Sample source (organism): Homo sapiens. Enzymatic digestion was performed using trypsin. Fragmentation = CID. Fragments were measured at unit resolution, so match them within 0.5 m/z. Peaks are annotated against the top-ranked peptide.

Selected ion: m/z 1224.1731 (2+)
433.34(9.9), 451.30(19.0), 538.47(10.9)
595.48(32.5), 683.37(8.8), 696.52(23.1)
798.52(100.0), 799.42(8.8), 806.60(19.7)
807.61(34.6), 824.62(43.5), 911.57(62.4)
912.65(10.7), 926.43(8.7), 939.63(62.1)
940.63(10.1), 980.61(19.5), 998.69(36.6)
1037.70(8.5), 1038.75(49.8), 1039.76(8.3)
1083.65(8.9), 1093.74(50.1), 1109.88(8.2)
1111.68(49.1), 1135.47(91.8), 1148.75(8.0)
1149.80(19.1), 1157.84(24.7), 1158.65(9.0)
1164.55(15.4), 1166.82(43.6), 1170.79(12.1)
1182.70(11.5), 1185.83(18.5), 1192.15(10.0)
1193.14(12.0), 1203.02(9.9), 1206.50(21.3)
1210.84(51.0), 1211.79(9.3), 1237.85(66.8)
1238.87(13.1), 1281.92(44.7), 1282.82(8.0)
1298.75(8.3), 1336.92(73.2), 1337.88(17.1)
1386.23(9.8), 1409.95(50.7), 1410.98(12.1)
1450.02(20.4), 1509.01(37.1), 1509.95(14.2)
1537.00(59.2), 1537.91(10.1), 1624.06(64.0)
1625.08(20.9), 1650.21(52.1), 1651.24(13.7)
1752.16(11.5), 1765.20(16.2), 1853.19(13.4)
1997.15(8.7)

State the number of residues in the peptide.
17 residues.

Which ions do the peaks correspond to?
b(4) 798.52; y(10) 1336.92; y(9) 1237.85; b(12) 1624.06; b(5) 911.57; y(6) 939.63; y(12) 1537.00; y(13) 1650.21; b(8) 1210.84; b(10) 1409.95; b(7)-H2O 1093.74; y(7) 1038.75; b(7) 1111.68; b(9) 1281.92; y(8) 1166.82; y(5) 824.62; b(11) 1509.01; b(6) 998.69; y(5)-NH3 807.61; y(3) 595.48; y(4) 696.52; b(12) isotope 1625.08; y(11) 1450.02; y(5)-H2O 806.60; b(6)-H2O 980.61; y(8)-NH3 1149.80; y(10) isotope 1337.88; y(14) 1765.20; b(11) isotope 1509.95; y(13) isotope 1651.24; b(14) 1853.19; y(9) isotope 1238.87; b(10) isotope 1410.98; b(13) 1752.16; y(2) 538.47; b(5) isotope 912.65; y(12) isotope 1537.91; y(6) isotope 940.63; b(1) 433.34; b(8) isotope 1211.79; b(4) isotope 799.42; b(16) 1997.15; y(7) isotope 1039.76; b(9) isotope 1282.82; y(8)-H2O 1148.75

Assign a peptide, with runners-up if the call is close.
[TMTpro]-QSYDISIVAQVDQTGSK[TMTpro] (0.99)

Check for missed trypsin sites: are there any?
None were missed.